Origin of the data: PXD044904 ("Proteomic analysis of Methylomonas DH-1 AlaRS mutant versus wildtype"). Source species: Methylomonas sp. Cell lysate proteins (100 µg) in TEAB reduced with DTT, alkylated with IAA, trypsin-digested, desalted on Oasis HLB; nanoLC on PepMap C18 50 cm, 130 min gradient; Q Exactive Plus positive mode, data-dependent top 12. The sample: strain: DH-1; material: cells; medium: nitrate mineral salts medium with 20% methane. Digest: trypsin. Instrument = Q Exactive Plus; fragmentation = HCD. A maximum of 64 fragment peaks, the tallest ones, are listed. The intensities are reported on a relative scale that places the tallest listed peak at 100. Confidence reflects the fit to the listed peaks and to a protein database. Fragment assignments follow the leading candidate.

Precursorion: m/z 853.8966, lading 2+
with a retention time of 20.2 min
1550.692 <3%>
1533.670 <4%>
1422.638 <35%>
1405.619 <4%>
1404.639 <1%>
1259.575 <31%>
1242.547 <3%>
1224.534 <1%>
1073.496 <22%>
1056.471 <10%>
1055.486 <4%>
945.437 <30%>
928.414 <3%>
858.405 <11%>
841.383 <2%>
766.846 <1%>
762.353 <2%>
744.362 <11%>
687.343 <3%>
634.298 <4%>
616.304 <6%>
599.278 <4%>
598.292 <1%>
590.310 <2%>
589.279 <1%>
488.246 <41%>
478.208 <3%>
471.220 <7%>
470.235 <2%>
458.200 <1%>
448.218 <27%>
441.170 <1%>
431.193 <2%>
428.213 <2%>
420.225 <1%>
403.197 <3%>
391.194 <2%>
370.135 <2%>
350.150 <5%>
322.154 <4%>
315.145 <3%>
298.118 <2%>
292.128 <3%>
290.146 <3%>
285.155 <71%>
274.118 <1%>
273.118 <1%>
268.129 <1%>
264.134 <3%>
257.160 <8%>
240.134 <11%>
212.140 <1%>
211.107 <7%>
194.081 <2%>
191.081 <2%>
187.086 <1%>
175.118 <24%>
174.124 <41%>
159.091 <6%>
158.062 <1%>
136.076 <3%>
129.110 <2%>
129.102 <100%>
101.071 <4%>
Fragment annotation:
ion	m/z
y1 +R	175.118
y2 +D	290.146
y3 +T	391.194
y4 +P	488.246
y5 +Q	616.304
y6 +A	687.343
y7 +G	744.362
y8 +N	858.405
y9 +S	945.437
y10 +Q	1073.496
y11 +W	1259.575
y12 +Y	1422.638
y13 +Q	1550.692
b2 +[Carbamidomethyl]-VQ	285.155
b3 +Y	448.218
b4 +W	634.298
b5 +Q	762.353
y2-NH3	273.118
y4-H2O	470.235
y4-NH3	471.220
y5-H2O	598.292
y5-NH3	599.278
y8-NH3	841.383
y9-NH3	928.414
y10-H2O	1055.486
y10-NH3	1056.471
y11-NH3	1242.547
y12-H2O	1404.639
y12-NH3	1405.619
y13-NH3	1533.670
y13-H2O++	766.846
b2-NH3	268.129
b3-NH3	431.193
a1	129.102
a2	257.160
a3	420.225
internal QY-CO	264.134
internal QY	292.128
internal WQ	315.145
internal YW-CO	322.154
internal YW	350.150
internal QYW	478.208
immonium Q	101.071
immonium Y	136.076
immonium W	159.091
Candidate: [Carbamidomethyl]-VQYWQSNGAQPTDR
Probability: 85%
Modified residues: carbamidomethylation on the N-terminus
Theoretical neutral mass: 1705.7808 Da
Precursor mass error: -1.3 ppm
Share of listed intensity explained: 86%
Bond coverage: 13 of 13
Source protein: Small ribosomal subunit protein bS16 (rpsP, A0A177NSU2)
Residues: 57-70
Precursor neutral mass: 1705.779 Da
Residues whose order the peaks leave open: none